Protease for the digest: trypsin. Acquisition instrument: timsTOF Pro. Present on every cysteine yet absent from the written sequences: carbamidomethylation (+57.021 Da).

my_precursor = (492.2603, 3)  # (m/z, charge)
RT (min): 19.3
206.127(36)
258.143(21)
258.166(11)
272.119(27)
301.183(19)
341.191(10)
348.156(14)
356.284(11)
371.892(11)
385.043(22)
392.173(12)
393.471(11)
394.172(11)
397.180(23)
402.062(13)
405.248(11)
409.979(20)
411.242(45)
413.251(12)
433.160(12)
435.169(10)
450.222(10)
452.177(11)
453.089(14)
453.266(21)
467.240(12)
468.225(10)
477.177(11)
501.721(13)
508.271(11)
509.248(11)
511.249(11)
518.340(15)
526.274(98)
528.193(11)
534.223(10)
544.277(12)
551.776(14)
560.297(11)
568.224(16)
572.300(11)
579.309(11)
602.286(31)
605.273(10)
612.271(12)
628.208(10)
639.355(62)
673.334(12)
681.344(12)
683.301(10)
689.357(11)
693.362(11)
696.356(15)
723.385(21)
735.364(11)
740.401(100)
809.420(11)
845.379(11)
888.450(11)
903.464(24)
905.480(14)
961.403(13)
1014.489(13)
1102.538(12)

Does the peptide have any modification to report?
No, there is none to report.

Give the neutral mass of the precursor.
1473.759 Da. Working: subtract the proton mass 1.00728 from the m/z, then multiply by 3.

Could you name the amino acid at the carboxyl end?
Arginine, R.

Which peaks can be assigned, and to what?
y3 at 411.242 | y3++ at 206.127 | y4 at 526.274 | y5 at 639.355 | y6 at 740.401 | y7 at 903.464 | y11++ at 681.344 | b5 at 572.300 | b6 at 735.364 | y4-NH3 at 509.248 | y6-NH3 at 723.385 | y8-NH3 at 1014.489

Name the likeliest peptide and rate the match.
1) LKDSQYTLDHVR	confident

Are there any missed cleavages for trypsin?
The peptide has 1, after K2.

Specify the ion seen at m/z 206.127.
The ion y3++ accounts for m/z 206.127: the last 3 residues (HVR), charge 2+.

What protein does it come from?
NudC domain-containing protein 1 (LOC113057431, A0A6P6L7Z1, Carassius auratus), residues 45 to 56 (other genes whose proteins hold it: 17).